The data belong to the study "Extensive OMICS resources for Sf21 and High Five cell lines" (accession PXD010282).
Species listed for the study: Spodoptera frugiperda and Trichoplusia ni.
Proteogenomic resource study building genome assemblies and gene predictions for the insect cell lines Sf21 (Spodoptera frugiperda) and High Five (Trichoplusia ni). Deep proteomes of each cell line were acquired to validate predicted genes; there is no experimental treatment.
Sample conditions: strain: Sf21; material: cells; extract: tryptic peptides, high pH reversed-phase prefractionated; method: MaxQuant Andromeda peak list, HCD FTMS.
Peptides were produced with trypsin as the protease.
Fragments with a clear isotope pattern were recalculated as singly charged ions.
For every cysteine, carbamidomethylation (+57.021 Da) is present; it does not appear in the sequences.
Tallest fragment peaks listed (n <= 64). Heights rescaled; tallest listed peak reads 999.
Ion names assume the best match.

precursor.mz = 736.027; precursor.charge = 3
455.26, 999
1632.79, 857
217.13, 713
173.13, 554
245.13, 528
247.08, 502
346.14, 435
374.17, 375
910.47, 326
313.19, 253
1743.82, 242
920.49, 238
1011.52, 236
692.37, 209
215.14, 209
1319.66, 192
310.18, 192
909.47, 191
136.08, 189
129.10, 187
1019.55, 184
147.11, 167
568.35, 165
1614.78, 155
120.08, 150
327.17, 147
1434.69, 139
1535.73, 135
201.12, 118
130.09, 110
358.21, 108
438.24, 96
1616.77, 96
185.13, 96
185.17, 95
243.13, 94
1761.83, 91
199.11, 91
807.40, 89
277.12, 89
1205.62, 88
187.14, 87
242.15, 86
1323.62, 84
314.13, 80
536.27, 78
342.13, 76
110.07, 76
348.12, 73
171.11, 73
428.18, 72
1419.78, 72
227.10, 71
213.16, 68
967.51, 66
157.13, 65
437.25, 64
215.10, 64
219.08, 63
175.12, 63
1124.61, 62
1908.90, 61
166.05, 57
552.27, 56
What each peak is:
ion	m/z
imm(F)	120.08
y1-18	129.10
y1-17	130.09
imm(Y)	136.08
y1	147.11
a2	173.13
b2	201.12
y2	310.18
internal-PTD	314.13
internal-PFE	374.17
internal-PTDN	428.18
y4	536.27
y5	692.37
y6	807.40
y7	920.49
y8	1019.55
y10	1205.62
y11	1319.66
y12	1434.69
y13	1535.73
y14-18	1614.78
y14	1632.79
y15-18	1743.82
y15	1761.83
y16	1908.90
Rank 1: SLPFEPTDNGEVLDRPEYK
Probability: 99%
PTMs: none
Matched intensity: 42%
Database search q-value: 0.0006
Order not fixed by the main ion series: S1-L2, G10-E11, P16-E17